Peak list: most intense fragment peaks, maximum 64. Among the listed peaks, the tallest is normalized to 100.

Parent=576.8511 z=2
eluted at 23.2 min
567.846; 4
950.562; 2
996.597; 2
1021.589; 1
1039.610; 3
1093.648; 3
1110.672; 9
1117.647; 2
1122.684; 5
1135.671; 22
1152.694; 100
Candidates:
1) RPSRSPLRAL, 0.90
Modifications: none | Calculated monoisotopic mass: 1151.6887 Da | Explained intensity: 71% | Backbone bonds with an ion: 3 of 9 | Organism: Homo sapiens | Precursor neutral mass: 1151.688 Da | Residues the ladder does not order: P2-R8
Marked peaks: 996.597 [y9] | 950.562 [b8] | 1021.589 [b9] | 567.846 [precursor-H2O 2+] | 1152.694 [precursor]

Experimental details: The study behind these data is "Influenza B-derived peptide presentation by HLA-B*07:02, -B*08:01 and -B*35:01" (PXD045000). Species of origin: Homo sapiens. Recorded for this sample: strain: C1R.B*07:02; material: B-lymphoblastoid cells; genotype: transfected with HLA-B*07:02; treatment: uninfected; extract: HLA class I peptides immunopurified with W6/32 antibody; fraction: pool 5. Protease treatment was omitted before the peptides were measured. Acquisition instrument: Q Exactive.